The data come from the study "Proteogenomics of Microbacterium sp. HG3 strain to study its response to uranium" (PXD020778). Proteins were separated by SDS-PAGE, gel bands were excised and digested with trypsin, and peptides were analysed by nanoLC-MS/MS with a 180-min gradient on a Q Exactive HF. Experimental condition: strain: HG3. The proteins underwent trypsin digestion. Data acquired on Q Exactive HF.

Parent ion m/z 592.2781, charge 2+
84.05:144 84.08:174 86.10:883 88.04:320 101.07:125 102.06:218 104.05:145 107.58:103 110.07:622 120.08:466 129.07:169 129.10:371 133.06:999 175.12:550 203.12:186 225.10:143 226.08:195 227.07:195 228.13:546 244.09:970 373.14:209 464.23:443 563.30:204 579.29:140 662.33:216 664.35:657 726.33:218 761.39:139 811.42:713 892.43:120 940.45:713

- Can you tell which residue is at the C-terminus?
  R, that is, arginine.

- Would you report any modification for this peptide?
  No, there is none to report.

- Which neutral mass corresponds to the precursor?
  1182.542 Da. Working: subtract the proton mass 1.00728 from the m/z, then multiply by 2.

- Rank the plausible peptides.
  DQEFTVGTMR, very likely

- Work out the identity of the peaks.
  - immonium E-H2O, 84.05
- a_1, 88.04
- immonium Q, 101.07
- immonium E, 102.06
- immonium M, 104.05
- immonium F, 120.08
- y_1, 175.12
- b_2-H2O, 226.08
- b_2-NH3, 227.07
- b_2, 244.09
- b_3, 373.14
- y_4, 464.23
- y_5, 563.30
- y_6, 664.35
- y_7, 811.42
- y_8, 940.45